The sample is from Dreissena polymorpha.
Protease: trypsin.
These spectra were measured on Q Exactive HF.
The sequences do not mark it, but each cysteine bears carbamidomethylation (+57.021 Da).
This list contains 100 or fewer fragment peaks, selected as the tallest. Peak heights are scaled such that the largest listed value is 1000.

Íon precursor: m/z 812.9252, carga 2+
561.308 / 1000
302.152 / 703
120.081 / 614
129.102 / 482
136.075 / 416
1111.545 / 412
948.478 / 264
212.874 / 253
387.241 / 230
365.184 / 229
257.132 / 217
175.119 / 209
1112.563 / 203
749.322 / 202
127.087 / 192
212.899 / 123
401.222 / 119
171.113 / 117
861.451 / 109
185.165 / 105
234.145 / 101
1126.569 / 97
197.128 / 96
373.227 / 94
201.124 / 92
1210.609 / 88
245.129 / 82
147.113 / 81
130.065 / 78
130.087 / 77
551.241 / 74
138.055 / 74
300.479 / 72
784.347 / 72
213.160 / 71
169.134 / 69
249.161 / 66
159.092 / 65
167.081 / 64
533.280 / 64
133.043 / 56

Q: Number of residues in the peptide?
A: Length: 15 residues.

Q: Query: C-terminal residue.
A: K, that is, lysine.

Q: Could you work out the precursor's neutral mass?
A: 1623.836 Da; that is (m/z − 1.00728) times 2.

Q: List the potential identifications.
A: IGMLVYSSNVPVMSK - 99%

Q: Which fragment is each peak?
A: 129.10 y1-H2O, 130.09 y1-NH3, 136.08 immonium Y, 147.11 y1, 169.13 VP-CO internal, 171.11 b2, 185.17 LV-CO internal, 197.13 VP internal, 213.16 LV internal, 234.15 y2, 245.13 ML internal, 302.15 b3, 365.18 y3, 401.22 GMLV internal, 561.31 y5, 861.45 y8, 948.48 y9, 1111.55 y10, 1210.61 y11

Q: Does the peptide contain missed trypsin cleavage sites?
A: None were missed.

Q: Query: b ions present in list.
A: b2 and b3.